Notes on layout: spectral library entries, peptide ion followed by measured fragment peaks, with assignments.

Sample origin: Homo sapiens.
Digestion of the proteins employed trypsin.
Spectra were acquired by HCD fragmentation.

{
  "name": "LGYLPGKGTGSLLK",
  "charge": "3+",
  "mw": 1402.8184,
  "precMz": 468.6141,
  "mz": [101.071,102.055,110.072,120.081,127.086,129.102,130.086,131.082,136.076,141.102,142.086,143.118,147.113,157.134,159.076,159.112,169.097,171.113,171.149,173.128,175.119,183.113,183.149,185.165,186.124,187.108,187.144,193.097,199.180,201.123,207.112,215.103,218.150,221.092,240.134,249.160,258.144,260.196,283.176,302.134,334.176,365.219,377.291,387.275,402.253,405.287,433.280,444.285,450.264,451.289,464.287,479.290,531.316,630.378,664.346,666.344,675.403,698.380,720.435,779.430,811.467,836.444,860.517,957.573],
  "I": [7,8,17,44,7,100,35,9,85,7,5,29,48,10,14,6,7,13,7,21,25,6,9,7,11,36,7,18,7,11,6,7,9,22,8,15,5,12,12,7,10,13,11,19,6,38,6,7,10,48,8,43,9,6,7,31,22,13,11,6,10,6,14,28],
  "label": ["","","","","","y1-H2O","y1-NH3","","imm. Y","","","a2","y1","","","","","b2","","","","","","","","","y3++","","","","","","","","int GSL-H2O","","int GSL","y2","int PGK","","b3","b7++","","","y8++","","","","","","","y10++","","","","","y7","","","","","","y9","y10"]
}
Match confidence: firm, 99%

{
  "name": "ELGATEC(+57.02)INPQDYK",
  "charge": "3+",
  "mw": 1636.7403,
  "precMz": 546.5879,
  "mz": [101.071,102.055,116.017,129.066,129.102,130.087,133.043,136.076,147.113,173.092,197.129,203.103,212.103,213.088,215.139,216.114,225.123,226.118,228.135,230.113,231.097,243.134,246.127,254.150,272.070,282.145,290.081,300.119,310.176,325.188,325.661,341.146,353.182,365.655,388.165,391.128,425.203,436.220,454.232,455.184,476.215,501.176,504.209,536.236,553.262,563.917,565.263,583.274,601.295,615.277,632.303,634.283,650.315,652.295,670.303,725.293,743.302,746.340,747.333,761.314,764.358,775.325,877.443,1037.474],
  "I": [5,7,9,7,12,6,27,6,12,4,22,5,10,5,32,4,21,8,7,4,8,7,10,8,5,10,6,5,34,10,20,37,9,5,6,9,16,12,16,6,7,4,9,7,7,11,11,8,5,4,6,4,100,6,5,7,8,4,9,9,40,8,10,6],
  "label": ["imm. Q","a1","","int GA","y1-H2O","y1-NH3","imm. C(cam)","imm. Y","y1","int AT","","int TE-CO","int NP","int TE-H2O","a2","","b2-H2O","int PQ","int IN","int GAT","int TE","b2","","","int EC(+57.02)-H2O","b3-H2O","int EC(+57.02)","","y2","int INP","y5++","int PQD","b4-H2O","","int C(+57.02)IN","int TEC(+57.02)","y3","","b5-H2O","","","","int TEC(+57.02)I","y4-NH3","y4","","","b6-H2O","","","y5-H2O","y10++","y5","","","","b7-H2O","y6-H2O","y6-NH3","b7","y6","","y7","y8"]
}
Match confidence: firm, 99%

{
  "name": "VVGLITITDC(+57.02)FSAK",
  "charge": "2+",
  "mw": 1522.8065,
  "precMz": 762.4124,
  "mz": [101.071,110.071,120.081,129.102,130.087,136.076,143.118,147.113,155.081,157.097,159.092,171.113,171.149,173.128,175.120,177.103,183.113,183.149,185.165,187.144,197.128,199.144,199.179,200.140,201.124,211.145,213.160,215.139,226.119,228.134,256.166,258.145,270.181,271.140,284.197,305.182,313.150,325.151,341.255,348.119,369.251,383.265,412.217,430.228,452.243,612.283,669.398,669.894,678.405,678.905,727.308,799.375,828.349,900.419,941.437,953.455,971.457,972.556,1042.488,1084.543,1141.563,1155.572,1325.687,1326.664],
  "I": [14,26,62,77,14,36,27,30,7,7,16,13,70,28,42,8,6,20,20,7,17,49,7,15,26,12,8,21,11,14,100,15,23,39,13,13,13,13,32,7,27,15,16,16,7,27,15,18,7,12,17,14,45,29,30,6,39,32,71,13,57,48,21,14],
  "label": ["","","imm. F","y1-H2O","y1-NH3","","int GL-CO","y1","","int VG","","int GL","a2","","","","","","","int IT-CO","int IT-H2O","b2","","y2-H2O","y2-NH3","","","int IT","","","b3","","int VGL","","int GLI","y3","","","a4","","b4","int VGLI","","","","y5","","","","","y6","","y7","","y8","","","","y9","","","y10","y12",""]
}
Match confidence: firm, 99%

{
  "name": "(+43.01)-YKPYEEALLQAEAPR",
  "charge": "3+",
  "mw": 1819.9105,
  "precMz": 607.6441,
  "mz": [101.072,102.056,110.072,120.081,129.103,131.118,136.076,147.113,155.082,159.092,173.129,175.119,179.082,199.181,201.087,201.124,221.610,225.124,233.129,242.150,255.145,261.124,272.172,292.166,312.120,326.183,327.172,335.172,343.209,390.166,392.720,405.687,427.189,454.241,462.710,472.252,519.210,543.289,590.245,599.307,647.302,653.337,654.322,671.347,675.339,703.331,718.340,724.328,749.395,784.432,810.369,827.404,831.424,853.373,881.404,897.515,907.388,924.410,940.486,944.508,994.488,1015.588,1020.471,1037.494],
  "I": [11,8,4,9,21,5,14,5,4,4,4,13,7,6,6,4,8,4,6,16,21,4,23,9,5,4,24,6,41,11,4,5,6,6,7,43,11,96,16,4,7,13,25,100,5,13,19,5,9,44,4,4,28,16,13,9,6,34,4,9,16,7,5,21],
  "label": ["imm. Q","imm. E","","","","","imm. Y","","","","","y1","a1","","int EA","","","","int PY-CO","int LQ","y2-NH3","int PY","y2","","","y3-NH3","y6-H2O++","b2","y3","int PYE","y7++","","b6++","y4-H2O","b7++","y4","int PYEE","y5","int PYEEA","","","y6-H2O","y6-NH3","y6","b11++","int PYEEAL","","b5","","y7","","","","b6","","y8","b7-NH3","b7","","","","","b8-NH3","b8"]
}
Match confidence: firm, 99%

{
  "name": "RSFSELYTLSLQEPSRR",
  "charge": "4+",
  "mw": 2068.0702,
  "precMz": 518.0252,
  "mz": [101.071,102.055,110.072,119.049,120.081,129.102,130.086,133.086,136.076,147.113,149.045,167.055,169.133,171.149,173.129,175.119,185.165,187.144,197.128,199.180,201.123,215.139,233.164,239.094,255.087,256.071,258.157,260.197,281.051,299.061,344.976,359.028,370.096,381.150,391.208,398.093,415.036,443.251,460.228,478.240,486.764,498.280,510.279,515.305,543.306,560.306,579.287,580.298,593.830,607.282,612.384,627.324,640.341,666.355,673.385,675.362,692.371,720.366,755.377,800.366,820.454,855.433,883.429,955.496],
  "I": [10,11,17,7,32,27,8,6,86,14,18,24,5,6,11,32,10,55,11,5,9,20,6,8,38,24,6,6,17,100,22,17,7,9,6,7,20,8,7,9,39,11,9,12,29,10,21,6,47,69,9,6,17,13,8,27,14,33,8,6,17,7,7,5],
  "label": ["imm. Q","imm. E","","","imm. F","","","","imm. Y","","","","","","int LS-CO","y1","","int TL-CO","int TL-H2O","","int LS","int TL","","","","","y4++","","","","","","","","b3","","","y7++","b4-H2O","b4","y8++","y4-NH3","","y4","y9++","","a5","","y10++","b5","","y5-NH3","b11-H2O++","y11-H2O++","","y11++","a6","b6","y6-NH3","","","a7","b7","y8-NH3"]
}
Match confidence: firm, 99%